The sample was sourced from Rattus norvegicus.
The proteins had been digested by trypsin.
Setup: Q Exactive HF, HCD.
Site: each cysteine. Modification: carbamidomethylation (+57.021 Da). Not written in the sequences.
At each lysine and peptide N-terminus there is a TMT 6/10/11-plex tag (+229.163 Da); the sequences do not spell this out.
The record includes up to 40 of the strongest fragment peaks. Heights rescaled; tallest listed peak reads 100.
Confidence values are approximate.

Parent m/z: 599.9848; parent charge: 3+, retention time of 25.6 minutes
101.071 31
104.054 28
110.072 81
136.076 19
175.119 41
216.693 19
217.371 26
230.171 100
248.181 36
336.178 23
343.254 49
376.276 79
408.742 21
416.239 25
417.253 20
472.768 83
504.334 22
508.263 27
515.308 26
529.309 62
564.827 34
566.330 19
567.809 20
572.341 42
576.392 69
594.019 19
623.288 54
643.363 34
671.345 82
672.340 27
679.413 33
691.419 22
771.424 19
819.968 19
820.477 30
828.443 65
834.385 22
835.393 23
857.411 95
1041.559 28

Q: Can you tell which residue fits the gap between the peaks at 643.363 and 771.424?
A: Taking the difference yields 128.061, in agreement with glutamine (Q), residue mass 128.059.

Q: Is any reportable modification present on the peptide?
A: No modifications to list.

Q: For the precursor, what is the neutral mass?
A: 1796.933 Da, calculated as (m/z − 1.00728) × 3.

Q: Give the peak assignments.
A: 175.119 y1 +R; 671.345 y6; 336.178 y6^2; 857.411 y8 +GE; 416.239 b2 +AD; 643.363 b4 +LN; 771.424 b5 +Q; 828.443 b6 +G; 101.071 immonium Q; 230.171 tag ion

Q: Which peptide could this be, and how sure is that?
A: ADLNQGIGEPQSPSR, probability 99%

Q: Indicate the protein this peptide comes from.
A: EF-hand domain-containing protein D2 (Efhd2, Q4FZY0), residues 62 to 76.

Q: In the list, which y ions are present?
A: y1, y6 and y8.